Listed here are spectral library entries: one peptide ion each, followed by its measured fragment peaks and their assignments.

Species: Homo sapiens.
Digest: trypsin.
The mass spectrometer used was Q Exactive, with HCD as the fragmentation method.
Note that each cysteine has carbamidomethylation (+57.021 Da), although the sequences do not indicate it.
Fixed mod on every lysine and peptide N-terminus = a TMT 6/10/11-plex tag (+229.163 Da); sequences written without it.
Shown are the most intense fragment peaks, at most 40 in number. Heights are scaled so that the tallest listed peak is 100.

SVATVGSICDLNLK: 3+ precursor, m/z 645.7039
120.081	10	?
133.043	10	C(cam) immonium
175.119	7	?
185.056	7	?
201.124	9	int. TV
230.170	55	tag ion
248.180	26	?
263.191	9	?
276.064	23	int. CD
317.202	11	b1
335.211	9	?
344.215	7	?
345.197	9	?
372.724	9	?
376.275	100	y1
388.275	7	a2
389.149	10	int. ICD
408.713	13	?
416.270	19	b2
487.307	32	b3
489.359	56	y2
544.328	7	?
570.344	30	b4-H2O
586.377	11	y3-NH3
588.355	78	b4
603.402	54	y3
614.369	8	?
669.414	12	b5-H2O
687.423	27	b5
716.486	19	y4
744.446	39	b6
764.390	11	?
803.482	15	a7
813.466	55	b7-H2O
831.470	42	b7
926.550	8	b8-H2O
974.513	8	y6-NH3
991.545	17	y6
1035.423	10	?
1219.620	9	b10
Est. probability: 99%

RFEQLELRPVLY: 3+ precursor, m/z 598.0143
120.081	30	F immonium
136.076	44	Y immonium
165.054	22	?
169.133	32	int. PV-CO
175.119	19	?
182.081	28	y1
193.639	14	b1^2
197.129	25	int. PV
223.108	19	?
230.170	81	tag ion
248.180	48	?
253.164	15	?
317.697	29	?
331.694	35	b3^2
376.276	35	?
395.724	19	b4^2
438.268	22	?
452.264	16	b5^2
490.631	32	?
505.966	19	?
516.315	22	b2-NH3
516.787	70	b6^2
528.326	46	?
543.661	53	?
573.329	18	b7^2
581.844	15	?
628.869	15	?
642.866	100	b8-NH3^2
645.354	23	b3-NH3
662.383	15	b3
689.359	13	?
726.930	32	?
735.442	20	?
740.927	18	b10-NH3^2
760.472	30	y6
763.331	16	?
773.417	22	b4-NH3
889.515	22	y7
1002.600	17	y8
1032.562	15	b6
Est. probability: 99%

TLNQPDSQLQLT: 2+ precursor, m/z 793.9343
120.081	8	?
197.129	10	?
213.087	22	int. PD
214.155	7	int. QL-CO
216.098	9	int. SQ
230.170	53	tag ion
242.150	13	int. QL
248.181	12	?
282.109	8	int. PDS-H2O
299.135	7	?
300.119	9	int. PDS
303.224	8	a1
326.171	11	?
331.219	26	b1
343.255	7	?
376.276	12	?
407.729	10	?
410.168	12	?
428.178	14	int. QPDS
443.249	8	?
444.303	19	b2
500.268	8	?
545.352	14	?
558.345	40	b3
575.373	16	?
632.329	7	?
637.390	9	?
656.384	12	?
658.410	25	a4
685.406	8	?
686.405	100	b4
751.386	16	?
833.509	25	?
898.484	27	b6
985.517	13	b7
1002.542	8	?
1085.577	9	a8
1095.563	7	b8-H2O
1113.575	32	b8
1257.741	9	?
Est. probability: 99%